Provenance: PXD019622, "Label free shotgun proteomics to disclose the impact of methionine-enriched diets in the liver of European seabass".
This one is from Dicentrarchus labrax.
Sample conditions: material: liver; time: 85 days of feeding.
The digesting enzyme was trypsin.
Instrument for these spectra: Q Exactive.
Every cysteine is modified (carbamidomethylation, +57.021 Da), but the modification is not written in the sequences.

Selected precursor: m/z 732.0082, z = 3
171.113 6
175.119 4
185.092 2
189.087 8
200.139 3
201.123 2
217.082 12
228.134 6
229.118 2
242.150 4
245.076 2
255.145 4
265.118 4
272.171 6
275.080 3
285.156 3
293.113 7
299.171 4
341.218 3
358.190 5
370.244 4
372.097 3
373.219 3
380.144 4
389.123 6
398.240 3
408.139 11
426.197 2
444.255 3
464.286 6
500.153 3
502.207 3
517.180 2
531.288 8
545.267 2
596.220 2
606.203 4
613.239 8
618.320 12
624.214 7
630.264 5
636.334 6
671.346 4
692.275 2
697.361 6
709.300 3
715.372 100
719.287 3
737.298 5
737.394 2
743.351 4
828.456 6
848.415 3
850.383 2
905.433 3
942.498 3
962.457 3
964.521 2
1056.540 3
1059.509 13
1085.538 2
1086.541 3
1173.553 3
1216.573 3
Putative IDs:
  SEYEDILQCNNLPSSATPR - 99%
Share of listed intensity explained: 73%; Backbone bonds with an ion: 16 of 18; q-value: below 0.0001; Protein: Zgc:152830 (zgc:152830, A0A8C4IL49); Protein positions: 437-455; Residues the ladder does not order: S1-E2, E4-D5
Peak annotations:
  175.12 y1
  272.17 y2
  373.22 y3
  444.26 y4
  531.29 y5
  618.32 y6
  715.37 y7
  358.19 y7(2+)
  828.46 y8
  942.50 y9
  1056.54 y10
  1216.57 y11
  217.08 b2
  380.14 b3
  624.21 b5
  737.30 b6
  850.38 b7
  255.15 y2-NH3
  697.36 y7-H2O
  606.20 b5-H2O
  719.29 b6-H2O
  189.09 a2
  596.22 a5
  709.30 a6
  185.09 int. PS
  200.14 int. NL-CO
  201.12 int. DI-CO
  228.13 int. NL
  229.12 int. DI
  242.15 int. LQ
  245.08 int. ED
  265.12 int. EY-CO
  275.08 int. CN
  293.11 int. EY
  389.12 int. CNN
  408.14 int. YED
  502.21 int. CNNL
  517.18 int. QCNN